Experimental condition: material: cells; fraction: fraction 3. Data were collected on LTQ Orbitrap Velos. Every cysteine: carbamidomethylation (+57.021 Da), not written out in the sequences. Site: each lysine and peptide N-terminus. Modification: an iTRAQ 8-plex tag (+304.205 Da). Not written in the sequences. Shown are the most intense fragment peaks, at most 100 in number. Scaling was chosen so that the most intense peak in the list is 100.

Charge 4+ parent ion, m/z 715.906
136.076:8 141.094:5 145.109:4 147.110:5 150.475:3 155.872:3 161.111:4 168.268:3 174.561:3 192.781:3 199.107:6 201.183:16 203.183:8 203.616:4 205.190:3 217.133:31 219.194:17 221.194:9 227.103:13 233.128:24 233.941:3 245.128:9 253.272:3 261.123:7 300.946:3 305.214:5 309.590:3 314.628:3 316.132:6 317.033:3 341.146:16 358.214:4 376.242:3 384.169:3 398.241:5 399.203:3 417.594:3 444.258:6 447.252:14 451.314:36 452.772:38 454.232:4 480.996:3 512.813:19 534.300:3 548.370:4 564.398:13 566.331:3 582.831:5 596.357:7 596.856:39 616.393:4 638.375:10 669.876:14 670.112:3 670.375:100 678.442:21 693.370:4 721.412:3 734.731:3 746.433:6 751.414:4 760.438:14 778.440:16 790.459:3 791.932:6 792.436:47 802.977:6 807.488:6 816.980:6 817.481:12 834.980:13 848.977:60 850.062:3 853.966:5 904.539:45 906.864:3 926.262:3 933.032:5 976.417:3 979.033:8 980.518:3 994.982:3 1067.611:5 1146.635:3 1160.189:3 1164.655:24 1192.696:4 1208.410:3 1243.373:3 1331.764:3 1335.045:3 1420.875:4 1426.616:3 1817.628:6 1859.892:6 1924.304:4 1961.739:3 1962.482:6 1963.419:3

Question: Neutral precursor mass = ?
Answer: 2859.595 Da, found by subtracting 1.00728 from the m/z and multiplying the difference by 4.

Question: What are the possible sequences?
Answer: AEKSPAM(+15.99)PFLPYPENLK
Confidence: high
Could also be: none

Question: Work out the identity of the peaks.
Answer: 451.314 y1, 564.398 y2, 678.442 y3, 807.488 y4, 904.539 y5, 452.772 y5^2, 1067.611 y6, 534.300 y6^2, 1164.655 y7, 582.831 y7^2, 376.242 b1, 512.813 b4^2, 1192.696 b6, 596.856 b6^2, 670.375 b7^2, 792.436 b9^2, 848.977 b10^2, 979.033 b12^2, 790.459 y4-NH3, 444.258 y5-NH3^2, 1146.635 y7-H2O, 199.107 internal PE-CO, 217.133 internal PF-CO, 227.103 internal PE, 233.128 internal PY-CO, 245.128 internal PF, 261.123 internal PY, 316.132 internal PAM(+15.99), 341.146 internal PEN, 358.214 internal PFL, 454.232 internal PENL, 746.433 internal EKSP, 136.076 imm. Y, 305.214 whole tag

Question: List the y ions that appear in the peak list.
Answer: y1, y2, y3, y4, y5, y6 and y7.

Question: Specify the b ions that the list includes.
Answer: b1, b4, b6, b7, b9, b10 and b12.

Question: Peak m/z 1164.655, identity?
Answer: The peak at m/z 1164.655 is the ion y7, which here means the last 7 residues (PYPENLK), charge 1+.